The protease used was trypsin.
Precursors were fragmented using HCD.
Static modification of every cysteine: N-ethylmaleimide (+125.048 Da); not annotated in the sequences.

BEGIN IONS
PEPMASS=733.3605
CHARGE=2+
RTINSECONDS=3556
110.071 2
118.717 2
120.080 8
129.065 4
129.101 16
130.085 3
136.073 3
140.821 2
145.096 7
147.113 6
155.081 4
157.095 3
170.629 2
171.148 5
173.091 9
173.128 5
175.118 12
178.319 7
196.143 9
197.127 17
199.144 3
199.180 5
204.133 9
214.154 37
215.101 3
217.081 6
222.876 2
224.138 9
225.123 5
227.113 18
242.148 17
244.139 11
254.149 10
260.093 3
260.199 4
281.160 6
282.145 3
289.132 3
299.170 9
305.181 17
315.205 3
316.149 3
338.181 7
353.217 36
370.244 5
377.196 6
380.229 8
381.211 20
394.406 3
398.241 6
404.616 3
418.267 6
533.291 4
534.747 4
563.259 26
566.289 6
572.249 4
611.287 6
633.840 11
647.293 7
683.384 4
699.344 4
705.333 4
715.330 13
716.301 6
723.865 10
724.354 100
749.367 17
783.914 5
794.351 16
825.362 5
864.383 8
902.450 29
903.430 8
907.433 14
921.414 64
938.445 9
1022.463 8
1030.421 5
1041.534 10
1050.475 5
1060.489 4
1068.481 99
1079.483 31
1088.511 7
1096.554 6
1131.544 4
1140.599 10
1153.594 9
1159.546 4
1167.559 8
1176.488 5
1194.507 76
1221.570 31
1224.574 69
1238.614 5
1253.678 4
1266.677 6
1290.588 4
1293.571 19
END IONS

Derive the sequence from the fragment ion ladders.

With m/z 733.3605 and charge 2+, the precursor has a neutral mass of 1464.706 Da.

The y-ion series, read from the C-terminus, with a start of 19.018 (water plus a proton):
y1 147.113: +128.095 = K
y2 204.133: +57.020 = G
y3 305.181: +101.048 = T
y4 418.267: +113.086 = L/I
y5 533.291: +115.024 = D
y7 749.367: +216.076 = possibly D + T, or E + S (order not shown)
y8 864.383: +115.016 = D
y9 921.414: +57.031 = G
y10 1068.481: +147.067 = F
y11 1167.559: +99.078 = V
y12 1224.574: +57.015 = G
End of the y ladder to MH+: 241.14 = possibly L/I + Q (order not shown)

b series, read from the N-terminus, beginning at a proton (1.007):
b2 242.148: +241.141 = possibly L/I + Q (order not shown)
b3 299.170: +57.022 = G
b4 398.241: +99.071 = V

From these steps alone: <gap 241.141>GVFGD<gap 216.076>DLTGK. L stands for leucine or isoleucine, which have the same mass.

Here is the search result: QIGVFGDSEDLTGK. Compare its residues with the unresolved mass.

241.141 Da is QI, whose residues add up to 241.143.
216.076 Da is SE, whose residues add up to 216.075.
The whole peptide comes to 1464.710 Da, against 1464.706 measured.

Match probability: 0.99
Interpreted peaks:
mz,ion
120.080,imm F
129.101,y1-H2O
130.085,y1-NH3
147.113,y1
157.095,internal GV
204.133,y2
214.154,a2
217.081,internal SE
224.138,b2-H2O
225.123,b2-NH3
242.148,b2
281.160,b3-H2O
282.145,b3-NH3
299.170,b3
305.181,y3
370.244,a4
380.229,b4-H2O
381.211,b4-NH3
398.241,b4
418.267,y4
533.291,y5
534.747,y10^2
699.344,b7-H2O
724.354,precursor-H2O^2
749.367,y7
864.383,y8
921.414,y9
1050.475,y10-H2O
1068.481,y10
1167.559,y11
1224.574,y12
Probably co-isolated: ATVDGDLCEVYR, 2+, precursor 733.33. Ions: b2 173.091, y1 175.118, y2 338.181, y4 566.289, y5 794.351, y6 907.433, y7 1022.463, y8 1079.483, y9 1194.507, y10 1293.571